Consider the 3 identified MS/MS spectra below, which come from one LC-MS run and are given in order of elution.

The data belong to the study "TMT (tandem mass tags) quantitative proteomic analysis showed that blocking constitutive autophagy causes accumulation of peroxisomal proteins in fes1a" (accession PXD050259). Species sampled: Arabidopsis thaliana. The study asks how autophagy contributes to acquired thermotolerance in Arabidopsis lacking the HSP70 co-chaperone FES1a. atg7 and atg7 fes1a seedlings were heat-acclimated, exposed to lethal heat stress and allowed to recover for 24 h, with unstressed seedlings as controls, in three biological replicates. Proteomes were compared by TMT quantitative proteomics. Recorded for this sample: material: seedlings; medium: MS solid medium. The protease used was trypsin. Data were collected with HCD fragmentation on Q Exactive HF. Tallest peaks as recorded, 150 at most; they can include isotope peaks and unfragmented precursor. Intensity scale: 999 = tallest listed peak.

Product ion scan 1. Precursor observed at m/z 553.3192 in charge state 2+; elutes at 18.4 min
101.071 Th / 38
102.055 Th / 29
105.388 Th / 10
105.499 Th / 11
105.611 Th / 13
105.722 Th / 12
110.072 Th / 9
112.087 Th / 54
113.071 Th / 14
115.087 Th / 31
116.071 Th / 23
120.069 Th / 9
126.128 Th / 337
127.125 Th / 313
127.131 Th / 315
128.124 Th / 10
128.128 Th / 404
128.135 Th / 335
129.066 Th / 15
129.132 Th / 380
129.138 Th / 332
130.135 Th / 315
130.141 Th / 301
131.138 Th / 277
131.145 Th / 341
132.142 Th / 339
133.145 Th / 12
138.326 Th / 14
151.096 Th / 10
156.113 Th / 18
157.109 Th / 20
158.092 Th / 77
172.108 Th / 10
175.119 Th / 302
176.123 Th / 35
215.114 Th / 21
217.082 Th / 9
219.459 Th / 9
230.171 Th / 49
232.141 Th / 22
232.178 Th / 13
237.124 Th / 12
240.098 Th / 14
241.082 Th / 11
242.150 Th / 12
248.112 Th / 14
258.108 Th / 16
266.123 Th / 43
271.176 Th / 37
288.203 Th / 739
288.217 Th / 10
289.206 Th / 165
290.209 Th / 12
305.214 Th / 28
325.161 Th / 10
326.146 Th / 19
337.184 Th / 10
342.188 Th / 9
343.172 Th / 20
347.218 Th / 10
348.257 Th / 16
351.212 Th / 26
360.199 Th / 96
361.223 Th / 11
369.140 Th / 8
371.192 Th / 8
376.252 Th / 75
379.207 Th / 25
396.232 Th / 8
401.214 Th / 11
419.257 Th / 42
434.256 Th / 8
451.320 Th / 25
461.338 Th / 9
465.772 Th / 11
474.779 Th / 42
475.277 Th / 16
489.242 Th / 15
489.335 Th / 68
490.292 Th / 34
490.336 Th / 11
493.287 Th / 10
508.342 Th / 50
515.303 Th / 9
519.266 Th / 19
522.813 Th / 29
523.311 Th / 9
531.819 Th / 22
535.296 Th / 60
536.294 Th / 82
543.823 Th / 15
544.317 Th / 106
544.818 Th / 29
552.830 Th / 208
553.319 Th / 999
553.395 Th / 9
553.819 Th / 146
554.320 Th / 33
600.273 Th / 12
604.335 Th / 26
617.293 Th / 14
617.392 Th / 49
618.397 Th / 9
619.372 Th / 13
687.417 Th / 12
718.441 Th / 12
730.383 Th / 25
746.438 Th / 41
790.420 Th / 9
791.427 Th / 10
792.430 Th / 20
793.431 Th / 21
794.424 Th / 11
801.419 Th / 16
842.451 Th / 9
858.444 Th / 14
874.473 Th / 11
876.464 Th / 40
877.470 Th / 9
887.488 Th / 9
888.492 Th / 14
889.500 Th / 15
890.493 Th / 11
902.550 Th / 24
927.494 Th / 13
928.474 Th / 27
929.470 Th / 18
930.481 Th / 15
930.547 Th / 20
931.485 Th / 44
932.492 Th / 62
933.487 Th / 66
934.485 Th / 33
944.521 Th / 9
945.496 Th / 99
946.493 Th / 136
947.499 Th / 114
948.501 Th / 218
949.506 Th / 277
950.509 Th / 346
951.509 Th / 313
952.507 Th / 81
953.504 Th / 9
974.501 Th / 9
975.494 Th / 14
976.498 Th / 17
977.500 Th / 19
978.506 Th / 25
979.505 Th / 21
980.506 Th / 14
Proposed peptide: (+304.21)-AIQEQGR
How sure: 0.99
Peak identities: {"101.071": "imm Q", "102.055": "imm E", "112.087": "imm R-NH3", "126.128": "reporter", "127.125": "reporter", "127.131": "reporter", "128.124": "reporter", "128.128": "reporter", "128.135": "reporter", "129.132": "reporter", "129.138": "reporter", "130.135": "reporter", "130.141": "reporter", "131.138": "reporter", "131.145": "reporter", "132.142": "reporter", "133.145": "reporter", "157.109": "y1-H2O", "158.092": "y1-NH3", "175.119": "y1", "176.123": "y1 isotope", "215.114": "y2-NH3", "232.141": "y2", "305.214": "tag ion", "342.188": "y3-H2O", "343.172": "y3-NH3", "348.257": "a1", "360.199": "y3", "371.192": "int. IQE", "376.252": "b1", "461.338": "a2", "489.242": "y4", "489.335": "b2", "490.336": "b2 isotope", "544.317": "parent-H2O 2+", "544.818": "parent-H2O 2+ isotope", "553.319": "parent 2+", "553.819": "parent 2+ isotope", "554.320": "parent 2+ 2nd isotope", "600.273": "y5-NH3", "617.392": "b3", "618.397": "b3 isotope", "718.441": "a4", "730.383": "y6", "746.438": "b4"}

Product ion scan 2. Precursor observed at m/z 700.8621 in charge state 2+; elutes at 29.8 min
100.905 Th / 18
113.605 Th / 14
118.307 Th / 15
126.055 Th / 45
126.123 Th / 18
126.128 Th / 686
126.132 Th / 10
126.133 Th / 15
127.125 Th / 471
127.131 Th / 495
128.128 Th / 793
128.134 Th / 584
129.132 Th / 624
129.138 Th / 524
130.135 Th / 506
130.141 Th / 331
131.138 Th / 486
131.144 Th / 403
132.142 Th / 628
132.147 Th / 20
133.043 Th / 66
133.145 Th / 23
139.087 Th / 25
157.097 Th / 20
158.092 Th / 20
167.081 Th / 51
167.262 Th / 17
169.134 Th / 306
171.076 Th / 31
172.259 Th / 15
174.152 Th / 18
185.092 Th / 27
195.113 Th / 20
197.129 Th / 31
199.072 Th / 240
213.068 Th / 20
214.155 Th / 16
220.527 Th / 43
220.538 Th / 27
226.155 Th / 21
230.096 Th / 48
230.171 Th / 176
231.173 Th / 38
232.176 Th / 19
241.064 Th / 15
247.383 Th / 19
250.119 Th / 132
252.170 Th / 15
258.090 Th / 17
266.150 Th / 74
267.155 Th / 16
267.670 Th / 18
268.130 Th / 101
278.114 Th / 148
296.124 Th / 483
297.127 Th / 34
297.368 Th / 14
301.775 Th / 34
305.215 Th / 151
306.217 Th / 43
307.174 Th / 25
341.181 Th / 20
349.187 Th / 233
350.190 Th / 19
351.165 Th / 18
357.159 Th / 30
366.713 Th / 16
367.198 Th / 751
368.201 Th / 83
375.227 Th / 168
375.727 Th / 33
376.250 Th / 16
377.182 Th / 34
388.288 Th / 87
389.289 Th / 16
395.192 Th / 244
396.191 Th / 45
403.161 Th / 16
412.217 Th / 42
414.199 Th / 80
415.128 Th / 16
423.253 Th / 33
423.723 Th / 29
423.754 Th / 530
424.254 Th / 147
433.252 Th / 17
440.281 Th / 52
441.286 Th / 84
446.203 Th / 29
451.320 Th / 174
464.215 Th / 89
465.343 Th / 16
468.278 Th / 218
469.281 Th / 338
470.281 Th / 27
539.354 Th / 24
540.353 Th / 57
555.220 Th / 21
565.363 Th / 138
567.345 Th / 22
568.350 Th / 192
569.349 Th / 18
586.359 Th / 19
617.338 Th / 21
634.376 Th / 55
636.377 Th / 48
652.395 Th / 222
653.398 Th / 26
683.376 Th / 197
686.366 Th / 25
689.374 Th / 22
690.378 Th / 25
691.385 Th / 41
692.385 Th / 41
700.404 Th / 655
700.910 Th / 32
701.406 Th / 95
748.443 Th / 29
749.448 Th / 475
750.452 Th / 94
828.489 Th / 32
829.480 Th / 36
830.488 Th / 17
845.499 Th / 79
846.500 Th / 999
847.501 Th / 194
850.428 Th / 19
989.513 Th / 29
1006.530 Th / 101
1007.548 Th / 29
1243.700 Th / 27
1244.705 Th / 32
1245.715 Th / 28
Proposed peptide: (+42.01)-M(+15.99)DLHPPGGSK(+304.21)
How sure: 0.90
Peak identities: {"126.123": "reporter", "126.128": "reporter", "126.132": "reporter", "126.133": "reporter", "127.125": "reporter", "127.131": "reporter", "128.128": "reporter", "128.134": "reporter", "129.132": "reporter", "129.138": "reporter", "130.135": "reporter", "130.141": "reporter", "131.138": "reporter", "131.144": "reporter", "132.142": "reporter", "132.147": "reporter", "133.145": "reporter", "305.215": "tag ion", "306.217": "tag ion isotope", "366.713": "y5-NH3 2+", "375.227": "y5 2+", "375.727": "y5 2+ isotope", "423.754": "y6 2+", "424.254": "y6 2+ isotope", "451.320": "y1", "555.220": "b4", "652.395": "y4", "653.398": "y4 isotope", "749.448": "y5", "750.452": "y5 isotope", "828.489": "y6-H2O", "829.480": "y6-NH3", "830.488": "y6-NH3 isotope", "846.500": "y6", "847.501": "y6 isotope"}

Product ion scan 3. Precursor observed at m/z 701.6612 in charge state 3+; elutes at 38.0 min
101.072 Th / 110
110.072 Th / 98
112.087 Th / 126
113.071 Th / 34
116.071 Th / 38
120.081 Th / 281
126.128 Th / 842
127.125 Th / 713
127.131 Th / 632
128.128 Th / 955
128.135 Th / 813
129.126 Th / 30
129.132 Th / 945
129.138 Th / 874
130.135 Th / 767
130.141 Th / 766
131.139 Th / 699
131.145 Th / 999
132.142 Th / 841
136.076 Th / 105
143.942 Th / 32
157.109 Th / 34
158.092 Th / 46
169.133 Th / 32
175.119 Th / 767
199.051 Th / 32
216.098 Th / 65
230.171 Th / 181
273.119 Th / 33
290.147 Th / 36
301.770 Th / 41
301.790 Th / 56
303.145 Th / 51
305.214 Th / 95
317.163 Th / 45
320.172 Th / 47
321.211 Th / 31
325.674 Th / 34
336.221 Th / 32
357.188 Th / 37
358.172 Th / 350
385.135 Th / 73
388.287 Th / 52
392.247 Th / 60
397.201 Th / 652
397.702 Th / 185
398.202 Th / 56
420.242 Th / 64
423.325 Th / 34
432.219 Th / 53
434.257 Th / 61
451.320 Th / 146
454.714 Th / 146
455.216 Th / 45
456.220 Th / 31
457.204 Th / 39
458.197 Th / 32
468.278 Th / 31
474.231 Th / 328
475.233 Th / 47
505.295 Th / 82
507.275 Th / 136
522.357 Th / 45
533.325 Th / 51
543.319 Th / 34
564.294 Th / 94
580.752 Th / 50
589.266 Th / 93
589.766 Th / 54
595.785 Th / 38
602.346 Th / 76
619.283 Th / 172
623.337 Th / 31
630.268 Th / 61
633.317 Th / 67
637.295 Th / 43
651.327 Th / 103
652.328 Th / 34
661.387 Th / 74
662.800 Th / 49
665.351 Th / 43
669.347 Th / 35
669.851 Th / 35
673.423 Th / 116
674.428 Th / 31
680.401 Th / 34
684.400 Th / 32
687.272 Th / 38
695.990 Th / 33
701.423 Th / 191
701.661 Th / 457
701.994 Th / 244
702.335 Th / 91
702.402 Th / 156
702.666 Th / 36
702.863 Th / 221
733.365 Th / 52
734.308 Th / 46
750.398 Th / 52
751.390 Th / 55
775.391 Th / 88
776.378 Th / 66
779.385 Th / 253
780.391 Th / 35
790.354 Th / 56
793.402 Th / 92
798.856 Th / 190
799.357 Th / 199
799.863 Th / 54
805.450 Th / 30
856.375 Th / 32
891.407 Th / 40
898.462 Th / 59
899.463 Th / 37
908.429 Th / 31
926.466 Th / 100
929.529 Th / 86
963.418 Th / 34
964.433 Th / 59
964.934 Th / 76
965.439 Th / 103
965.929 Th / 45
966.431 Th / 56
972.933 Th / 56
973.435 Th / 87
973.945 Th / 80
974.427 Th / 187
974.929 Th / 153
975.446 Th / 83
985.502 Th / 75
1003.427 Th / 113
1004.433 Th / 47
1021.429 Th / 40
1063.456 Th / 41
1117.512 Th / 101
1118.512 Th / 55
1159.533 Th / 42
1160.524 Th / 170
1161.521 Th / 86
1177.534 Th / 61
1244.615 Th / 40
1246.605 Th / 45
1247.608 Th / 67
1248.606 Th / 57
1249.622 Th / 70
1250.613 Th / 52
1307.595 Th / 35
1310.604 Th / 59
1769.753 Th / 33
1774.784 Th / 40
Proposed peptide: (+304.21)-SDGSQFPGDDYRPSDR
How sure: 0.99
Peak identities: {"101.072": "imm Q", "112.087": "imm R-NH3", "120.081": "imm F", "126.128": "reporter", "127.125": "reporter", "127.131": "reporter", "128.128": "reporter", "128.135": "reporter", "129.126": "reporter", "129.132": "reporter", "129.138": "reporter", "130.135": "reporter", "130.141": "reporter", "131.139": "reporter", "131.145": "reporter", "132.142": "reporter", "136.076": "imm Y", "157.109": "y1-H2O", "158.092": "y1-NH3", "175.119": "y1", "216.098": "int. SQ", "273.119": "y2-NH3", "290.147": "y2", "305.214": "tag ion", "320.172": "int. YR", "385.135": "int. PGDD", "392.247": "b1", "397.201": "y6 2+", "397.702": "y6 2+ isotope", "398.202": "y6 2+ 2nd isotope", "454.714": "y7 2+", "455.216": "y7 2+ isotope", "456.220": "y4-H2O", "457.204": "y4-NH3", "474.231": "y4", "475.233": "y4 isotope", "507.275": "b2", "564.294": "b3", "580.752": "y10-NH3 2+", "589.266": "y10 2+", "589.766": "y10 2+ isotope", "633.317": "b4-H2O", "651.327": "b4", "652.328": "b4 isotope", "662.800": "y11 2+", "695.990": "parent-NH3 3+", "701.661": "parent 3+", "701.994": "parent 3+ isotope", "702.335": "parent 3+ 2nd isotope", "702.666": "parent 3+ 3rd isotope", "751.390": "a5", "775.391": "y6-H2O", "779.385": "b5", "780.391": "b5 isotope", "793.402": "y6", "798.856": "y14 2+", "799.357": "y14 2+ isotope", "799.863": "y14 2+ 2nd isotope", "856.375": "y15 2+", "908.429": "y7", "964.934": "b15 2+", "965.439": "b15 2+ isotope", "1177.534": "y10"}